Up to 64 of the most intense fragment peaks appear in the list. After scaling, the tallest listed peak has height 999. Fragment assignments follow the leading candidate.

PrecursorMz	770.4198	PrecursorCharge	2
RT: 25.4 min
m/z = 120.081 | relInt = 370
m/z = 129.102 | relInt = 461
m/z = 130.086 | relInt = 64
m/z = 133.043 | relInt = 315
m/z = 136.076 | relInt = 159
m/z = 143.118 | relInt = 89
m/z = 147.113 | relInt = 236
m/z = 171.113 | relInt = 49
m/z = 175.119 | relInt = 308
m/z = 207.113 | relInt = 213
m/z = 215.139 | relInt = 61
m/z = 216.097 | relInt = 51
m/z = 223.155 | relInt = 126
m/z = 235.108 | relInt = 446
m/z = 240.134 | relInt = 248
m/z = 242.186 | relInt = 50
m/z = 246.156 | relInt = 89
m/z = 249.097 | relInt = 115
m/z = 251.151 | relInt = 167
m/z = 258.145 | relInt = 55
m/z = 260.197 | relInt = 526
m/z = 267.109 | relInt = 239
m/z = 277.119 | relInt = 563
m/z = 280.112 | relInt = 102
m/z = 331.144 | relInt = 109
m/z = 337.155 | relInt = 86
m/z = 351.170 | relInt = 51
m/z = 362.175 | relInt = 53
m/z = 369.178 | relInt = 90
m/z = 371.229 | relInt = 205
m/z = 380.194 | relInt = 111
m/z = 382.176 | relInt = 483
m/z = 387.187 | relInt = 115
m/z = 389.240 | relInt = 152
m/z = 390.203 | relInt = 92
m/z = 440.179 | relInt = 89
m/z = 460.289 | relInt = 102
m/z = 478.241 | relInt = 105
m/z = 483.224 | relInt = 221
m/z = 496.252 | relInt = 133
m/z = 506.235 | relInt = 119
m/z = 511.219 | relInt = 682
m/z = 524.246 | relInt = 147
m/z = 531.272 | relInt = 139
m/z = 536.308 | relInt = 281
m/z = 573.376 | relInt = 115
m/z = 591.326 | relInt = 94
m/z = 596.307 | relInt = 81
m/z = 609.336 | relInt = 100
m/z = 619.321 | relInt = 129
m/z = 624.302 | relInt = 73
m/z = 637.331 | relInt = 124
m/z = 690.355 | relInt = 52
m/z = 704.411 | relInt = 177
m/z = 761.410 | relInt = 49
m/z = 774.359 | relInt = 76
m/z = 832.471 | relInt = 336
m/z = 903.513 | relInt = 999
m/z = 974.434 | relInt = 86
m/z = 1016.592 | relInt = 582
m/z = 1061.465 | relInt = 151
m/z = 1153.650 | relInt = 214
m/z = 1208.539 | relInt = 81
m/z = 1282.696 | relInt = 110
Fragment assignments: 175.119 -> y1, 240.134 -> b2-18, 246.156 -> y2, 258.145 -> b2, 331.144 -> internal AQM, 369.178 -> b3-18, 380.194 -> internal EHL, 387.187 -> b3, 460.289 -> y4, 496.252 -> a4, 506.235 -> b4-18, 524.246 -> b4, 573.376 -> y5, 609.336 -> a5, 619.321 -> b5-18, 637.331 -> b5, 690.355 -> b6-18, 704.411 -> y6, 761.410 -> prec-18^2, 832.471 -> y7, 903.513 -> y8, 1016.592 -> y9, 1153.650 -> y10, 1282.696 -> y11
Proposed peptide: EKEHLAQMLTIAR
P(correct): 0.99
Other candidates: nothing close
Mods: none | Formula: C66H114N20O20S | Calculated monoisotopic mass: 1538.8239 Da | Error: +0.7 ppm | Matched intensity: 38% | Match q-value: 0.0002

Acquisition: Digestion protease: trypsin. Instrument: Q Exactive HF; fragmentation: HCD.